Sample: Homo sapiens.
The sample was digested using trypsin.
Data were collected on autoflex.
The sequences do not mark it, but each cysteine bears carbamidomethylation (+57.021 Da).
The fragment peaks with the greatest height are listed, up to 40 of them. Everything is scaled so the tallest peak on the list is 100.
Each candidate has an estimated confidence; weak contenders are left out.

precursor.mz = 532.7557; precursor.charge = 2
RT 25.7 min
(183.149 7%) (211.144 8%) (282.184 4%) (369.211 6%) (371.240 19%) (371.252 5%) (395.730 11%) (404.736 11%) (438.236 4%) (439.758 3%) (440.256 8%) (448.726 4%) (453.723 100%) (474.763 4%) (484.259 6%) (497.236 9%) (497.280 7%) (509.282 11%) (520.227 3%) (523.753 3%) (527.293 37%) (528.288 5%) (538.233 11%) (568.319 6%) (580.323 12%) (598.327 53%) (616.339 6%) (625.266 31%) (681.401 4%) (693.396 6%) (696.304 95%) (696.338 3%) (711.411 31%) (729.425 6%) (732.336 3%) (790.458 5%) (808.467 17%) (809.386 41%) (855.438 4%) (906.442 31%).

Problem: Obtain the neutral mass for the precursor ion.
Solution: 1063.497 Da, calculated as (m/z − 1.00728) × 2.

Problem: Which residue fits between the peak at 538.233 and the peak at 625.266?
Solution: The interval measures 87.033 and matches serine (S), residue mass 87.032.

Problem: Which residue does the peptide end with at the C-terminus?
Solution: R, arginine.

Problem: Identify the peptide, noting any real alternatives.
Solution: ASPLASS[Phospho]PVR (99%)

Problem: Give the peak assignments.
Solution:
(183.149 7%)[internal-PL-CO] (211.144 8%)[internal-PL] (282.184 4%)[n/a] (369.211 6%)[b4+] (371.240 19%)[y3+] (371.252 5%)[n/a] (395.730 11%)[n/a] (404.736 11%)[y8-H3PO4++] (438.236 4%)[n/a] (439.758 3%)[n/a] (440.256 8%)[b5+] (448.726 4%)[n/a] (453.723 100%)[y8++] (474.763 4%)[n/a] (484.259 6%)[n/a] (497.236 9%)[y9++] (497.280 7%)[n/a] (509.282 11%)[n/a] (520.227 3%)[y4-H2O+] (523.753 3%)[precursor-H2O++] (527.293 37%)[y5-H3PO4+] (528.288 5%)[n/a] (538.233 11%)[y4+] (568.319 6%)[n/a] (580.323 12%)[n/a] (598.327 53%)[y6-H3PO4+] (616.339 6%)[n/a] (625.266 31%)[y5+] (681.401 4%)[n/a] (693.396 6%)[n/a] (696.304 95%)[y6+] (696.338 3%)[n/a] (711.411 31%)[y7-H3PO4+] (729.425 6%)[n/a] (732.336 3%)[n/a] (790.458 5%)[n/a] (808.467 17%)[y8-H3PO4+] (809.386 41%)[y7+] (855.438 4%)[n/a] (906.442 31%)[y8+].

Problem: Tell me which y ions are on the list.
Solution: y3, y4, y5, y6, y7, y8 and y9.

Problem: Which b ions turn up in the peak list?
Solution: b4 and b5.